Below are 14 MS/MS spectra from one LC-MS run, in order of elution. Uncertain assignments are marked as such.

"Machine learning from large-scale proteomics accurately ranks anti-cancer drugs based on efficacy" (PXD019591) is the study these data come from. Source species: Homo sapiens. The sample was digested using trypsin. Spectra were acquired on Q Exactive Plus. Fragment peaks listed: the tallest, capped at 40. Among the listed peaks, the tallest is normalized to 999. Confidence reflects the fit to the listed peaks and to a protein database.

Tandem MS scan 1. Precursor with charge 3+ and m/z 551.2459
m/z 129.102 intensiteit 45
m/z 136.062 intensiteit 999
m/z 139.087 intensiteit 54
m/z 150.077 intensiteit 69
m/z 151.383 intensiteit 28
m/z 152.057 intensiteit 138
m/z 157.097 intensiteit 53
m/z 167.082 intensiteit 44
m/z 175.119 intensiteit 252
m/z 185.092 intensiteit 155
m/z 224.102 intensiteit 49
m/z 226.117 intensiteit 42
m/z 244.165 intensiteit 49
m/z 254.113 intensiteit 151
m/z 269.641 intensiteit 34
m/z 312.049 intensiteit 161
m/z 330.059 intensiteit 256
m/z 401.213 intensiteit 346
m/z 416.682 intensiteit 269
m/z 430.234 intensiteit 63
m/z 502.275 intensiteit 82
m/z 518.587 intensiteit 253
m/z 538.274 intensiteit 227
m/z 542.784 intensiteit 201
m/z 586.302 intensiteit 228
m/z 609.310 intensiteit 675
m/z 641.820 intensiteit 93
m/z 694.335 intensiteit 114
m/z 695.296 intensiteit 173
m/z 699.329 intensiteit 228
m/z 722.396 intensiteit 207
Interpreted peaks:
y5: 609.310
y3: 401.213
b8-H3PO4^2: 416.682
precursor-H3PO4^3: 518.587
y1: 175.119
y10^2: 586.302
y4: 538.274
y6: 722.396
y9^2: 542.784
b7-H3PO4: 695.296
int. PS: 185.092
b3-H3PO4: 254.113
y12^2: 694.335
y11-H2O^2: 641.820
y7^2: 430.234
int. PS-CO: 157.097
b2-H3PO4: 167.082
int. PQ: 226.117
y4^2: 269.641
Rank 1: S(ph)PSESPQHIAHPER (prob. 90%); else SPS(ph)ESPQHIAHPER (prob. 5%)
Modifications: phosphorylation on S1; Cleavages seen: 9 of 13; Observed mass: 1650.716 Da

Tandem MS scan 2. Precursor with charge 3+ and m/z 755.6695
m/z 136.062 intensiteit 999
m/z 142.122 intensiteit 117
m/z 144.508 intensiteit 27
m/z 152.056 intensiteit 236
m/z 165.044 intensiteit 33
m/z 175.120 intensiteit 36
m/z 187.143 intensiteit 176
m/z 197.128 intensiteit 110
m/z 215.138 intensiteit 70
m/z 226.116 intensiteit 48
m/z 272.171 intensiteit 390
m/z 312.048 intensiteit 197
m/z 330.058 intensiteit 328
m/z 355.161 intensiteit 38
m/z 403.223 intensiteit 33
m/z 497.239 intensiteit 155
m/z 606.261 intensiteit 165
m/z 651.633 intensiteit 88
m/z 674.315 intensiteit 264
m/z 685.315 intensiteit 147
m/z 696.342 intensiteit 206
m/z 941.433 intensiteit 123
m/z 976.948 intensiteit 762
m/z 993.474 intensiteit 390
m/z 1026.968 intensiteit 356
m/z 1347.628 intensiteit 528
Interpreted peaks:
y18-H3PO4^2: 976.948
y12: 1347.628
y2: 272.171
y9: 993.474
y12^2: 674.315
y6: 696.342
a2: 187.143
y9^2: 497.239
y17-H3PO4^2: 941.433
b2-H2O: 197.128
b2: 215.138
int. PQ: 226.116
int. PQE: 355.161
y1: 175.120
Rank 1: LTAS(ph)EQAHPQEPAESAHEPR (prob. 90%)
Modifications: phosphorylation on S4; Cleavages seen: 6 of 19; Observed mass: 2263.987 Da

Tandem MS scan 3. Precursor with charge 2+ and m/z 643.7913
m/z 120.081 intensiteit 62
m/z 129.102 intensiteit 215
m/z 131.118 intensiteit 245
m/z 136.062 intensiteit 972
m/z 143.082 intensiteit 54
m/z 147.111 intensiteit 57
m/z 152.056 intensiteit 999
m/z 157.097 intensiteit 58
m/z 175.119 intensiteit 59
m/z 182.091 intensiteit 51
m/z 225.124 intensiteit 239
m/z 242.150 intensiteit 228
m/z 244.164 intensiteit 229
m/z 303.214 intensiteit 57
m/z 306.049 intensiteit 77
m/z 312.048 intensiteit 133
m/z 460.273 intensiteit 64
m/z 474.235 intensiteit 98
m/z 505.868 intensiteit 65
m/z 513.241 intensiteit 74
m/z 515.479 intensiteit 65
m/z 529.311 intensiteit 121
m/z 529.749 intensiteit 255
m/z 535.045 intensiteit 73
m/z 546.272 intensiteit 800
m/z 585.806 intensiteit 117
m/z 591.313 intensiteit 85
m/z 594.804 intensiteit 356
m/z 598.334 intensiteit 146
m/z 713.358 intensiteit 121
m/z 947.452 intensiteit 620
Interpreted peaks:
y8-H3PO4: 947.452
precursor-H3PO4^2: 594.804
b2-NH3: 225.124
b2: 242.150
y1-H2O: 129.102
y5-H3PO4: 598.334
y4: 529.311
y6-H3PO4: 713.358
y8-H3PO4^2: 474.235
imm. F: 120.081
y1: 147.111
y2: 303.214
Rank 1: LQSFDS(ph)PERK (prob. 99%)
Modifications: phosphorylation on S6; Cleavages seen: 4 of 9; Observed mass: 1285.568 Da

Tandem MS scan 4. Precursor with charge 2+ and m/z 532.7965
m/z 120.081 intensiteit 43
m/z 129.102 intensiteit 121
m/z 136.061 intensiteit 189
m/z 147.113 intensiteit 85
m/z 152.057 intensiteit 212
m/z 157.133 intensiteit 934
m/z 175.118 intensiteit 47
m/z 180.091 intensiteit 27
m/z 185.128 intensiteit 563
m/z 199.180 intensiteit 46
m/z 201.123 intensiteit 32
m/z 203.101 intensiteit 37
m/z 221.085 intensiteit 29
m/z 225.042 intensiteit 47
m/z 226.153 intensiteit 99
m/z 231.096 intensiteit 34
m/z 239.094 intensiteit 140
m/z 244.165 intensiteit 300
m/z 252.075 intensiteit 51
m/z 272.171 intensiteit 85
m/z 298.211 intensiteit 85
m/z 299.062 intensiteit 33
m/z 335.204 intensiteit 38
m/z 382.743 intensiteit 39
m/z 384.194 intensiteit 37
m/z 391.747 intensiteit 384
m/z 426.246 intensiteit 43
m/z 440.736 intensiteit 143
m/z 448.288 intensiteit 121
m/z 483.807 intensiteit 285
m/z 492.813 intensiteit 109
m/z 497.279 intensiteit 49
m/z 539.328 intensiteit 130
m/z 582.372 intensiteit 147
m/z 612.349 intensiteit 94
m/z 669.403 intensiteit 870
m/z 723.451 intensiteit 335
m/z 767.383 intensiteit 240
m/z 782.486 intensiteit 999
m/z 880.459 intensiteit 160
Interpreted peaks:
y7-H3PO4: 782.486
a2: 157.133
y6-H3PO4: 669.403
b2: 185.128
y7-H3PO4^2: 391.747
b7-H3PO4: 723.451
y2: 244.165
precursor-H3PO4^2: 483.807
y6: 767.383
y7: 880.459
y5-H3PO4: 582.372
y7^2: 440.736
y1-H2O: 129.102
y8-H3PO4^2: 448.288
y2-H2O: 226.153
y1: 147.113
b3: 298.211
y8^2: 497.279
y6-H3PO4^2: 335.204
y6^2: 384.194
int. LS: 201.123
Rank 1: ALLSLRS(ph)PK (prob. 99%)
Modifications: phosphorylation on S7; Cleavages seen: 5 of 8; Observed mass: 1063.578 Da

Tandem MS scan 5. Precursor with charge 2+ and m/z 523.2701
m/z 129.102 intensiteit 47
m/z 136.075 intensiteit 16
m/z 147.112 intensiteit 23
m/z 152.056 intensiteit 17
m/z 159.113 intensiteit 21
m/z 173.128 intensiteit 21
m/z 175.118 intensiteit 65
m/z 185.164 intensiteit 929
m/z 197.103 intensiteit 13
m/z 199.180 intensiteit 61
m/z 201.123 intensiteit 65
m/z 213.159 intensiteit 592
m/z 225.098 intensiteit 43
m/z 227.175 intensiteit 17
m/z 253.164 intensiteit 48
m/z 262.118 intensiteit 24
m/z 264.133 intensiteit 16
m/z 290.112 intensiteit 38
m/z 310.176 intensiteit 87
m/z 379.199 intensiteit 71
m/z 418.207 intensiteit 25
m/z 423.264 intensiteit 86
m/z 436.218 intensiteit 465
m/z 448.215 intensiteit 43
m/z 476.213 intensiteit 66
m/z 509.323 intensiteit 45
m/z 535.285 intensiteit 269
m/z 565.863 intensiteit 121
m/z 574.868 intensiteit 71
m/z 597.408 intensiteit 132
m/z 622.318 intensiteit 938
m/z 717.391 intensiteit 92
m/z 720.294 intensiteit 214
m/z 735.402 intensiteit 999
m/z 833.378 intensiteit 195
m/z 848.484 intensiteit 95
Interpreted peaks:
y7-H3PO4: 735.402
y6-H3PO4: 622.318
a2: 185.164
b2: 213.159
y4-H3PO4: 436.218
y5-H3PO4: 535.285
y6: 720.294
y7: 833.378
y8-H3PO4: 848.484
y2: 310.176
y3-H3PO4: 379.199
int. IS: 201.123
int. LI-CO: 199.180
y1-H2O: 129.102
y1: 147.112
int. IS-CO: 173.128
int. LI: 227.175
imm. Y: 136.075
Rank 1: VLISVGS(ph)YK (prob. 99%)
Modifications: phosphorylation on S7; Cleavages seen: 4 of 8; Observed mass: 1044.526 Da

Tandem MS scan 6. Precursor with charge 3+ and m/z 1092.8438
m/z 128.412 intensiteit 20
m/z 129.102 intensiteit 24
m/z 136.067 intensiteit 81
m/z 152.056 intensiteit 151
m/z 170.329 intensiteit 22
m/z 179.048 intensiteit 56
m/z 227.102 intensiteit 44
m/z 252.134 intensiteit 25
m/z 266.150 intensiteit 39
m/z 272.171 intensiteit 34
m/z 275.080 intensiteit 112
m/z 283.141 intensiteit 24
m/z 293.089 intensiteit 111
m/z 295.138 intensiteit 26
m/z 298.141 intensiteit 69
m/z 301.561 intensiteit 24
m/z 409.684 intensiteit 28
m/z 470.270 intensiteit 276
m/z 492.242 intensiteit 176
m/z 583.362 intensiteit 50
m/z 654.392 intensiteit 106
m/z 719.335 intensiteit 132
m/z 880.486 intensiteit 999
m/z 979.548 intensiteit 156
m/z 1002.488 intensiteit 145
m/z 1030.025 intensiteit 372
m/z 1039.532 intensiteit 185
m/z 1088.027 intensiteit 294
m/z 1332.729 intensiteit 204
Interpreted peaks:
y8: 880.486
y21^2: 1088.027
y4: 470.270
y13: 1332.729
int. PPAPE: 492.242
y9: 979.548
b2: 275.080
y6: 654.392
int. PEA: 298.141
int. PE: 227.102
int. PPA: 266.150
y2: 272.171
int. PNA: 283.141
Rank 1: NC(cam)VGSSLPEASPPAPEPSS(ph)PNAAVPEAIPTPR (prob. 70%); else NC(cam)VGSSLPEASPPAPEPS(ph)SPNAAVPEAIPTPR (prob. 15%); else another sequence or form (prob. 15%)
Observed mass: 3275.510 Da

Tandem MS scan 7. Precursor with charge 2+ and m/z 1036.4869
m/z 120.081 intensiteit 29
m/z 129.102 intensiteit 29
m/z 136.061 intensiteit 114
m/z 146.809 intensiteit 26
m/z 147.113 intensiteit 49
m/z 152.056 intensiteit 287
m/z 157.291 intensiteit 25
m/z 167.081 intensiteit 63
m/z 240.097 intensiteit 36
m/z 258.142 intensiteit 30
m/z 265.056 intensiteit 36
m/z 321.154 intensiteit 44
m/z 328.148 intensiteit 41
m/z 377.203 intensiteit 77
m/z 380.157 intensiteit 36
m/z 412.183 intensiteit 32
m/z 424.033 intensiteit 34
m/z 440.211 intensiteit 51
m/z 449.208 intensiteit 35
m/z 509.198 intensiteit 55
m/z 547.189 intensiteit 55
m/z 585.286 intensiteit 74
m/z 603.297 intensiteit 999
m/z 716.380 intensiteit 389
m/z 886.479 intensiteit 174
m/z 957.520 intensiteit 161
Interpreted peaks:
y5: 603.297
y6: 716.380
y8: 886.479
y9: 957.520
y3: 377.203
y5-H2O: 585.286
int. PS(ph)PGQ: 547.189
b4: 440.211
y1: 147.113
int. PET: 328.148
int. PS(ph): 265.056
b2: 240.097
int. PGQE: 412.183
y2-H2O: 258.142
y1-H2O: 129.102
Rank 1: (pyro)-QQLSPS(ph)PGQEAGILPETEK (prob. 85%); else another sequence or form (prob. 15%)
Modifications: cyclisation to pyroglutamate on the N-terminus and phosphorylation on S6; Cleavages seen: 8 of 18; Observed mass: 2070.959 Da

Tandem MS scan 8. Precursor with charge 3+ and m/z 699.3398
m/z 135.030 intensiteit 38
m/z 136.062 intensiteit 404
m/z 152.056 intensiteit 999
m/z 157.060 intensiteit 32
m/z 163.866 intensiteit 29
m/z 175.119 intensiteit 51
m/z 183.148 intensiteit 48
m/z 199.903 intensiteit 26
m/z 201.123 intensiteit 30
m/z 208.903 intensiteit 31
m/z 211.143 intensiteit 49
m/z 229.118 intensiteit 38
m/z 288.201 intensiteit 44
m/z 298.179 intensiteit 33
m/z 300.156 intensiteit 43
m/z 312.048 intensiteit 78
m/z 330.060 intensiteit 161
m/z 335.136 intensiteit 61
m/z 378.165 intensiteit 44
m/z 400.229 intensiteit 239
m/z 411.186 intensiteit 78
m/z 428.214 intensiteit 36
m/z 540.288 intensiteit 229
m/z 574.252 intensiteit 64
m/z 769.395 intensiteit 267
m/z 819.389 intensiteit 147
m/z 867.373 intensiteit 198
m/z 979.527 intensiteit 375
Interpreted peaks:
y9-H3PO4: 979.527
y7-H3PO4: 769.395
y3: 400.229
y5-H3PO4: 540.288
y7: 867.373
b7: 819.389
b4-NH3: 411.186
b5-NH3: 574.252
y1: 175.119
int. PL: 211.143
int. PL-CO: 183.148
int. DYV: 378.165
int. ALD: 300.156
int. LD: 229.118
b4: 428.214
int. LS: 201.123
Rank 1: QALDYVELSPLTQAS(ph)PQR (prob. 90%)
Modifications: phosphorylation on S15; Cleavages seen: 5 of 17; Observed mass: 2094.998 Da

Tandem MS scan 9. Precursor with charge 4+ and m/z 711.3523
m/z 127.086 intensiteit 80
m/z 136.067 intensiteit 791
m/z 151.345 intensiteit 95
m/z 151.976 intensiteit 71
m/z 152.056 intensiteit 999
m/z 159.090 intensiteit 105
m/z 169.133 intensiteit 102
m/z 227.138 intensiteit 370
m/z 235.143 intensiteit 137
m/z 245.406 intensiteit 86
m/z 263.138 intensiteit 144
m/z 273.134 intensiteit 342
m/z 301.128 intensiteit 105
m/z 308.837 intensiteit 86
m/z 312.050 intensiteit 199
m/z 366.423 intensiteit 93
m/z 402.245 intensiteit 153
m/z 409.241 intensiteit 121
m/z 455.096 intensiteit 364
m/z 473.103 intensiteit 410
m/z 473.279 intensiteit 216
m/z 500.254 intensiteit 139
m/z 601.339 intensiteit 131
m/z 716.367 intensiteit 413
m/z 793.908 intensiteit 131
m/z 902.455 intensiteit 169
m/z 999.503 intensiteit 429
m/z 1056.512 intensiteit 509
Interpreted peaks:
y9: 1056.512
y8: 999.503
y6: 716.367
b2: 227.138
y4: 473.279
y7: 902.455
y3: 402.245
y8^2: 500.254
y5: 601.339
b4-H2O: 409.241
imm. W: 159.090
Rank 1: (ac)-ALVTVSRS(ph)PPGSGASTPVGPWDQAVQR (prob. 40%); else (ac)-ALVT(ph)VSRSPPGSGASTPVGPWDQAVQR (prob. 30%); else (ac)-ALVTVS(ph)RSPPGSGASTPVGPWDQAVQR (prob. 5%); else (ac)-ALVTVSRSPPGSGAST(ph)PVGPWDQAVQR (prob. 5%); else another sequence or form (prob. 20%)
Observed mass: 2841.380 Da

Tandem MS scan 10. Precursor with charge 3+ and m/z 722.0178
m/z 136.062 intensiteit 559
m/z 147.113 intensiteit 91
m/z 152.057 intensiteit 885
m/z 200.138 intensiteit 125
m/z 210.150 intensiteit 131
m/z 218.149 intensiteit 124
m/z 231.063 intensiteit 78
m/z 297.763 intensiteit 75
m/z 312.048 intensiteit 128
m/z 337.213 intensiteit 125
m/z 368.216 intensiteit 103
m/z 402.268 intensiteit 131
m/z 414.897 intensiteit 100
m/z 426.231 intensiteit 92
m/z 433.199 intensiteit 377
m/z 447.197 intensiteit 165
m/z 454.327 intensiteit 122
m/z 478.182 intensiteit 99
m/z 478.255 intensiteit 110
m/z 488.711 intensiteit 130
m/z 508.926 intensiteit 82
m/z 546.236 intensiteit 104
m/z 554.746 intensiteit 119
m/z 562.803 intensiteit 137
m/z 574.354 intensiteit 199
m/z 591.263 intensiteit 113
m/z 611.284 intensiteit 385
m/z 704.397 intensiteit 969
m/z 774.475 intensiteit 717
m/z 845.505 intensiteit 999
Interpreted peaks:
y9: 845.505
y8: 774.475
b12-H3PO4^2: 611.284
y6: 574.354
b9-H3PO4^2: 447.197
y4: 402.268
y2-H2O: 200.138
y2: 218.149
b11-H3PO4^2: 554.746
b5-H3PO4: 591.263
b4-H3PO4: 478.182
y1: 147.113
Rank 1: RS(ph)AT(ph)LSGSATNLASLTAALAK (prob. 50%); else RS(ph)ATLSGS(ph)ATNLASLTAALAK (prob. 15%); else RS(ph)ATLS(ph)GSATNLASLTAALAK (prob. 10%); else RSATLS(ph)GS(ph)ATNLASLTAALAK (prob. 10%); else another sequence or form (prob. 15%)
Observed mass: 2163.032 Da

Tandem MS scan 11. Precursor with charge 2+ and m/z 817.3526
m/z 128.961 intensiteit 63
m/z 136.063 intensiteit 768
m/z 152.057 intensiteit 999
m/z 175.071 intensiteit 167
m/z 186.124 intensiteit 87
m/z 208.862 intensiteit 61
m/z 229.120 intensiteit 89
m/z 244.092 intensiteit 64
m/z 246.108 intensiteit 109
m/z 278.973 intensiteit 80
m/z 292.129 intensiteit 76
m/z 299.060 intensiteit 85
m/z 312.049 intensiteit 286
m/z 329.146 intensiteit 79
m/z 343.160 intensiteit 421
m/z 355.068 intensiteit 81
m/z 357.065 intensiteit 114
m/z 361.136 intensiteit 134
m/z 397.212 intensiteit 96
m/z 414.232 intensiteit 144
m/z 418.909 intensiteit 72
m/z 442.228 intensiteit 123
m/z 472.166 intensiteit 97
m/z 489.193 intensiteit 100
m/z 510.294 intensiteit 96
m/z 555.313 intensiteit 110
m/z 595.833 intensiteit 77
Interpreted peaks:
b3: 343.160
y2-H3PO4: 175.071
a4: 414.232
y4-H3PO4: 361.136
b4: 442.228
b5: 555.313
y3-H3PO4: 246.108
y5-H3PO4: 489.193
b2: 229.120
int. DNV: 329.146
Rank 1: LDNVLLDTYQDASS(ph) (prob. 65%); else LDNVLLDTYQDAS(ph)S (prob. 25%)
Observed mass: 1632.691 Da

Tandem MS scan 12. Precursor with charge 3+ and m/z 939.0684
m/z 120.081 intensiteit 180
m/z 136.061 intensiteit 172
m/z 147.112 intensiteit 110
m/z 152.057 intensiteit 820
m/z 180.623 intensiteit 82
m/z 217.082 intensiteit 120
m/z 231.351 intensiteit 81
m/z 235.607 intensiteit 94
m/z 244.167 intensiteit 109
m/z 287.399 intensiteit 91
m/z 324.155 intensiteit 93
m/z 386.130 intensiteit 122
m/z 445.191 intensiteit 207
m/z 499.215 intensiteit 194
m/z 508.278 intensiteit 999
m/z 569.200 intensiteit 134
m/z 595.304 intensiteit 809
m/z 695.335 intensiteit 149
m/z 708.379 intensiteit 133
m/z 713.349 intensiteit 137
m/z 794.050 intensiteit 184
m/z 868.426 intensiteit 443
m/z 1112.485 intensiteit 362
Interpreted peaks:
y4: 508.278
y5: 595.304
y7: 868.426
y9: 1112.485
int. SELD: 445.191
b5-H3PO4: 499.215
imm. F: 120.081
b7-H3PO4: 713.349
y6: 708.379
b4-H3PO4: 386.130
int. SE: 217.082
y1: 147.112
Rank 1: S(ph)NSDITISELDVDSFDEC(cam)ISPTYK (prob. 45%); else SNS(ph)DITISELDVDSFDEC(cam)ISPTYK (prob. 30%); else SNSDITISELDVDS(ph)FDEC(cam)ISPTYK (prob. 5%); else SNSDITIS(ph)ELDVDSFDEC(cam)ISPTYK (prob. 5%); else another sequence or form (prob. 15%)
Observed mass: 2814.183 Da

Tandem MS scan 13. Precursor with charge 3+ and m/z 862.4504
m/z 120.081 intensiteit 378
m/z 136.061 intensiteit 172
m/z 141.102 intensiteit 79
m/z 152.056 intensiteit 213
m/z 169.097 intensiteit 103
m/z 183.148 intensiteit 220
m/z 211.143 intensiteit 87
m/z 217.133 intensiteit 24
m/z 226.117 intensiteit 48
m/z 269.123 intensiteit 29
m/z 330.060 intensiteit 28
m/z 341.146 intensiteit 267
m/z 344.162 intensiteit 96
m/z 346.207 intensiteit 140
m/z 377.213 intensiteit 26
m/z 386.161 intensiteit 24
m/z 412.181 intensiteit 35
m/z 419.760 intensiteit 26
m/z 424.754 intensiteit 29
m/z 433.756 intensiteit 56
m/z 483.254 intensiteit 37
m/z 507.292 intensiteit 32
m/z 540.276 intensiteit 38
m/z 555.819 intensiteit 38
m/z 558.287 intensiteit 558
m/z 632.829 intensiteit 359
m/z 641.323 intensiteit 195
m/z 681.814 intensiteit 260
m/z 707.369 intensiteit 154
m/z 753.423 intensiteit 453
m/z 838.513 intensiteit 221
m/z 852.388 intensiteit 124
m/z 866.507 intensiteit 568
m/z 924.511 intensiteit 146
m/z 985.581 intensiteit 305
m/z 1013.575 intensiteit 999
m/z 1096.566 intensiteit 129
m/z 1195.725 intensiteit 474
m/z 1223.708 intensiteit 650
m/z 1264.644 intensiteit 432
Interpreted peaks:
b9: 1013.575
b11: 1223.708
b8: 866.507
y5: 558.287
b7: 753.423
y13-H3PO4: 1264.644
imm. F: 120.081
y13-H3PO4^2: 632.829
a9: 985.581
int. PAGD: 341.146
y13^2: 681.814
a8: 838.513
int. PI-CO: 183.148
y6-H3PO4: 641.323
y9-H3PO4: 924.511
y3: 346.207
y11-H3PO4: 1096.566
y7: 852.388
int. PA: 169.097
int. PI: 211.143
int. PA-CO: 141.102
b8^2: 433.756
int. PAG: 226.117
b10^2: 555.819
y5-H2O: 540.276
int. PDAQ: 412.181
b9^2: 507.292
b8-H2O^2: 424.754
b2-NH3: 269.123
b7^2: 377.213
Rank 1: ERPISLGIFPLPAGDGLLT(ph)PDAQK (prob. 90%)
Modifications: phosphorylation on T19; Cleavages seen: 8 of 23; Observed mass: 2584.329 Da

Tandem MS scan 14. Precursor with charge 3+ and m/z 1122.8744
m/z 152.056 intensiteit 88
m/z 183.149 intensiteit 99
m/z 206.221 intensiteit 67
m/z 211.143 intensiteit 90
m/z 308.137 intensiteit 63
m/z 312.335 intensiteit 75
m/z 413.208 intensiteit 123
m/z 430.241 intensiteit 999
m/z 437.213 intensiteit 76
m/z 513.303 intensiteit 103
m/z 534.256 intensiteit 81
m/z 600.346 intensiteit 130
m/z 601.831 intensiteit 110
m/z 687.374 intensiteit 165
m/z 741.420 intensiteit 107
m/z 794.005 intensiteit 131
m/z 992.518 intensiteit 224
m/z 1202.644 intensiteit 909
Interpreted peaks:
y4: 430.241
y12: 1202.644
y10: 992.518
y7: 687.374
y6: 600.346
y4-NH3: 413.208
y12^2: 601.831
b8: 741.420
int. LP-CO: 183.149
int. LP: 211.143
Rank 1: VSTSPVGLPSIDPSGSS(ph)PSSSSAPLASFSGIPGTR (prob. 20%); else VSTSPVGLPS(ph)IDPSGSSPSSSSAPLASFSGIPGTR (prob. 5%); else VSTSPVGLPSIDPSGSSPSSS(ph)SAPLASFSGIPGTR (prob. 5%); else VSTSPVGLPSIDPSGSSPSS(ph)SSAPLASFSGIPGTR (prob. 5%); else another sequence or form (prob. 65%)
Observed mass: 3365.601 Da